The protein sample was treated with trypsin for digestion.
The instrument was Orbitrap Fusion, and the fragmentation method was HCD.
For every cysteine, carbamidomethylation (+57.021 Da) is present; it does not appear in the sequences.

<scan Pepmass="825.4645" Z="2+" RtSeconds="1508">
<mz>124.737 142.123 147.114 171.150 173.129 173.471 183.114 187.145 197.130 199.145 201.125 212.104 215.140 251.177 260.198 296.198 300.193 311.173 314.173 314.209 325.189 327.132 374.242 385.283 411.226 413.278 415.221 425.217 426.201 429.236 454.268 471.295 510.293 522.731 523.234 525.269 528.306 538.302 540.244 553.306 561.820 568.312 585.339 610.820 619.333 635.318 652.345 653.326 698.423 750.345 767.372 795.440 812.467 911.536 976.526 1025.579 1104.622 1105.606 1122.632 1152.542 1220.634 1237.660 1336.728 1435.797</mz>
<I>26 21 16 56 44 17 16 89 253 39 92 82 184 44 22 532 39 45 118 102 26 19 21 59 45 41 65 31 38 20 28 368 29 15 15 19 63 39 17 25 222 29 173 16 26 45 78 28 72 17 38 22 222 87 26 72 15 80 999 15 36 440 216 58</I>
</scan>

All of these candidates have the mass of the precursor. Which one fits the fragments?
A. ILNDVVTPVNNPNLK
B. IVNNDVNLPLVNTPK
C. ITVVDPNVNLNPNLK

C; ITVVDPNVNLNPNLK. Matching b and y ions: 5 for A, 1 for B and 19 for C.

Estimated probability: 0.99
Identified fragments: y10 = 1122.632, b3-H2O = 296.198, y11 = 1237.660, y4 = 471.295, b2-H2O = 197.130, y10^2 = 561.820, y7 = 812.467, y12 = 1336.728, b2 = 215.140, y5 = 585.339, VVD internal = 314.173, b3 = 314.209, TV internal = 201.125, a2 = 187.145, y8 = 911.536, PN internal = 212.104, y10-NH3 = 1105.606, PNVNLN internal = 652.345, y6 = 698.423, y9 = 1025.579, TVVD internal = 415.221, b5 = 528.306, a4 = 385.283, y13 = 1435.797, VV-CO internal = 171.150, PNV internal = 311.173, VVDP internal = 411.226, TV-CO internal = 173.129, b4 = 413.278, PNVNL internal = 538.302, VV internal = 199.145, TVV internal = 300.193, VDPN internal = 426.201, y11-NH3 = 1220.634, PNVN internal = 425.217, b5-H2O = 510.293, y5-NH3 = 568.312, y4-NH3 = 454.268, y11^2 = 619.333, LNP internal = 325.189, y10-NH3^2 = 553.306, y7-NH3 = 795.440, y2 = 260.198, y3 = 374.242, DPN internal = 327.132, TV-H2O internal = 183.114, y1 = 147.114, y11-NH3^2 = 610.820